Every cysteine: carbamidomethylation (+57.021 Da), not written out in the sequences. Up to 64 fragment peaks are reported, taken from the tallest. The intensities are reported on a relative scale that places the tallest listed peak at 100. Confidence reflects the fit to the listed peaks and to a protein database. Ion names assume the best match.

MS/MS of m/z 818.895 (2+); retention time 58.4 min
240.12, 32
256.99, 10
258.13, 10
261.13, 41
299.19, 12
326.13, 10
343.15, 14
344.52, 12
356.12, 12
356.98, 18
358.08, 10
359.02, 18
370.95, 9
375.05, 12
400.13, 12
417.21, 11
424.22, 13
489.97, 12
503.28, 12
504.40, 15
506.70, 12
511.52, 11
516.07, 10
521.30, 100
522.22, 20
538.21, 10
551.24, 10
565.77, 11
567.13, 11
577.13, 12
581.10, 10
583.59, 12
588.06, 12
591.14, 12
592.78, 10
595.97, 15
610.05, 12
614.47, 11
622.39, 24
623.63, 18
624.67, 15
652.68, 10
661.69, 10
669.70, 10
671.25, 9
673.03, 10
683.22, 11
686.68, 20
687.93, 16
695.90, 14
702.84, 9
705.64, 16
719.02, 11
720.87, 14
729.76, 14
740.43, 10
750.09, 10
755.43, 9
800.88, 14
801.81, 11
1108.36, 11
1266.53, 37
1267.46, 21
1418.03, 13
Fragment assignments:
261.13: y2 +NK
424.22: y3 +Y
521.30: y4 +P
622.39: y5 +T
1108.36: y9
1266.53: y11 +GT
719.02: y13^2+ +GL
258.13: b3 +LSG
503.28: y4-18
240.12: b3-18
755.43: b8-18
343.15: a4
522.22: y4 13C
1267.46: y11 13C
First choice: LSGLGTDENQTPYNK [99%]
Modified residues: none
Molecular formula: C69H109N19O27
Calculated mass: 1635.7740 Da
Share of listed intensity explained: 37%
Bonds covered: 8 of 14
Protein: J domain-containing protein (LOC101264235, A0A3Q7HMH3)
Protein positions: 1806-1820
Protein's organism: Solanum lycopersicum
Measured neutral mass: 1635.775 Da
Residues the ladder does not order: L1-S2, G5-T6, D7-Q10, N14-K15

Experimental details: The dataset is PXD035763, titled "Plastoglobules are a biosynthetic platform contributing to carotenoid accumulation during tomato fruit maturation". The sample analysed here came from Solanum lycopersicum. Experimental condition: strain: Micro-Tom; material: fruit plastoglobules. Digest: trypsin. MS used: Orbitrap Exploris 480. Low-resolution MS/MS; allow 0.5 m/z on fragment masses.